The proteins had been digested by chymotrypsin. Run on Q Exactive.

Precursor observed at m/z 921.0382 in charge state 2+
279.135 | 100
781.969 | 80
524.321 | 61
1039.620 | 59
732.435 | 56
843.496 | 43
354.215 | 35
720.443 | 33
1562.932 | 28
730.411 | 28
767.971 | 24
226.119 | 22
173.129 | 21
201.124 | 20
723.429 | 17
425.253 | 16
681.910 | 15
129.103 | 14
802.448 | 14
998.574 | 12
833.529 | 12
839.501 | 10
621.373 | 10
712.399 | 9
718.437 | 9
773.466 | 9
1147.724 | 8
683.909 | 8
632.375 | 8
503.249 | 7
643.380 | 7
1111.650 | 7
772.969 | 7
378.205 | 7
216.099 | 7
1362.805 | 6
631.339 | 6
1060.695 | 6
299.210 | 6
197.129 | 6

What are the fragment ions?
y2 279.135
y3 378.205
y7 802.448
y9 998.574
y10 1111.650
b2 201.124
b5 503.249
b6 631.339
b7 730.411
b8 843.496
b10 1039.620
b14^2 732.435
b15 1562.932
b15^2 781.969
b7-H2O 712.399
b14-H2O^2 723.429
b15-H2O^2 772.969
a2 173.129
PV internal 197.129
SQ internal 216.099
PQ internal 226.119
KAV internal 299.210
PQK internal 354.215
PQKA internal 425.253
PQKAV internal 524.321
PVPQKA internal 621.373
b15-H2O^2+i 773.466

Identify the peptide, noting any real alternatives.
SLSQSKVLPVPQKAVPY, firm, 99%

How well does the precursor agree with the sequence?
That is an error of +8.7 ppm, since the calculated m/z is 921.0302.

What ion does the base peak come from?
Peak m/z 279.135 -> y2: the last 2 residues (PY), charge 1+.

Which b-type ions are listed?
b2, b5, b6, b7, b8, b10, b14 and b15.

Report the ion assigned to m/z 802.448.
The identity of the m/z 802.448 peak is y7: the last 7 residues (PQKAVPY), charge 1+.